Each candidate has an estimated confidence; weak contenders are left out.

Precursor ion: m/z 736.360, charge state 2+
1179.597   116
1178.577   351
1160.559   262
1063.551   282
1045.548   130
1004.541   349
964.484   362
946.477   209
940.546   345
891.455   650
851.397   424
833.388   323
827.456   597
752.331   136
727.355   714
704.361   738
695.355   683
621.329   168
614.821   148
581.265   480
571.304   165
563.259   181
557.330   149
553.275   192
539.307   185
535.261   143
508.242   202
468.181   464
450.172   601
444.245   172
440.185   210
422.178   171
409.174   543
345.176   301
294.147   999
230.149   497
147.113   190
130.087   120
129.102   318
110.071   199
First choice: ENSHLGNVLVDM(+15.99)K
Chance of being right: 99%
Modifications: oxidation on M12
Elemental formula: C61H102N18O22S
Intensity explained: 92%
Taxon: Homo sapiens
Residues the ladder does not order: E1-N2, G6-N7
Peaks accounted for: 147.11 (y1); 294.15 (y2); 409.17 (y3); 508.24 (y4); 621.33 (y5); 891.46 (y8); 1004.54 (y9); 571.30 (y10++); 614.82 (y11++); 468.18 (b4); 581.27 (b5); 752.33 (b7); 851.40 (b8); 964.48 (b9); 1063.55 (b10); 1178.58 (b11); 129.10 (y1-H2O); 130.09 (y1-NH3); 230.15 (y2-CH4SO); 345.18 (y3-CH4SO); 444.25 (y4-CH4SO); 557.33 (y5-CH4SO); 827.46 (y8-CH4SO); 940.55 (y9-CH4SO); 539.31 (y10-CH4SO++); 450.17 (b4-H2O); 563.26 (b5-H2O); 833.39 (b8-H2O); 946.48 (b9-H2O); 1045.55 (b10-H2O); 1160.56 (b11-H2O); 440.19 (a4); 553.28 (a5); 704.36 (parent-CH4SO++); 727.36 (parent-H2O++); 110.07 (imm(H))

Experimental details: Species of origin: Homo sapiens. Protein digestion was performed with trypsin. Fragmentation: HCD.